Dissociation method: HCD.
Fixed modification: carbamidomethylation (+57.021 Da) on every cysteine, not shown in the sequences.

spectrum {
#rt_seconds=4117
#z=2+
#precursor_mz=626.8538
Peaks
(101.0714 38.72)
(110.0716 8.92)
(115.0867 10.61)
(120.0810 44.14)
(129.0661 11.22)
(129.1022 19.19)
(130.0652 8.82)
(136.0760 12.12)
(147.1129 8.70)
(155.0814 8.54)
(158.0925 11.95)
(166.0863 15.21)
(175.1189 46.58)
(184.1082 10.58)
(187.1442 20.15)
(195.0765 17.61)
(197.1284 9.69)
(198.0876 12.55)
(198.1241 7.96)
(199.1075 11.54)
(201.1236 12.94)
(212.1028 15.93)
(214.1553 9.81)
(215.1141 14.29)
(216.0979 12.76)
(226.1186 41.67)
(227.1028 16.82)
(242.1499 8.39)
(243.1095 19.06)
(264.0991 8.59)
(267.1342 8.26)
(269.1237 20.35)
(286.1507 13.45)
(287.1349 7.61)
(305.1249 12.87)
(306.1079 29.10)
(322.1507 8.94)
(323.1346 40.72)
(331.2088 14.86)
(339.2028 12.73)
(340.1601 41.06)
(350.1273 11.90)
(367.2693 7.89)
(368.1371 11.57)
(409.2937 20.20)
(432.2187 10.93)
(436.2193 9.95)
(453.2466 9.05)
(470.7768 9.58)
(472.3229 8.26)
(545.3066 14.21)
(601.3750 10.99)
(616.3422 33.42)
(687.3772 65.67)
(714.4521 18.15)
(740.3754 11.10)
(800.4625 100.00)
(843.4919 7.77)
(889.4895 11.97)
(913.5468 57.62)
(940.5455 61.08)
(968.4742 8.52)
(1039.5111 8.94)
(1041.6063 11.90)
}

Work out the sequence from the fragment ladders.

The neutral mass is 1251.693 Da for the 2+ precursor at m/z 626.8538.

Beginning at water plus a proton (19.018), read the y ions from the C-terminus:
y1 175.1189: +156.1011 = R
y3 432.2187: +257.0998 = maybe A + W, or C(+57.02) + P, or E + Q; order not shown
y4 545.3066: +113.0879 = L/I
y5 616.3422: +71.0356 = A
y6 687.3772: +71.0350 = A
y7 800.4625: +113.0853 = L/I
y8 913.5468: +113.0843 = L/I
y9 1041.6063: +128.0595 = Q
From the last y ion up to MH+: 211.09 = maybe N + P; order not shown

From the N-terminus, the b series, with one proton (1.007) as its origin:
b2 212.1028: +211.0955 = maybe N + P; order not shown
b3 340.1601: +128.0573 = Q
b4 453.2466: +113.0865 = L/I

So far the sequence reads [211.0955 Da]QLLAAL[257.0998 Da]R, with masses in place of the unread parts. L = Leu or Ile.

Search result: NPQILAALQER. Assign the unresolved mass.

211.0955 = NP (calculated 211.096)
257.0998 = QE (calculated 257.101)
Calculated mass 1251.694 Da; observed 1251.693 Da.

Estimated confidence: near certain, 99%
Assignments: 175.12 = y1; 432.22 = y3; 545.31 = y4; 616.34 = y5; 687.38 = y6; 800.46 = y7; 913.55 = y8; 1041.61 = y9; 212.10 = b2; 340.16 = b3; 453.25 = b4; 158.09 = y1-NH3; 286.15 = y2-H2O; 287.13 = y2-NH3; 195.08 = b2-NH3; 322.15 = b3-H2O; 323.13 = b3-NH3; 436.22 = b4-NH3; 184.11 = a2; 198.12 = internal PQ-CO; 214.16 = internal QI-CO; 226.12 = internal PQ; 242.15 = internal QI; 339.20 = internal PQI; 101.07 = imm. Q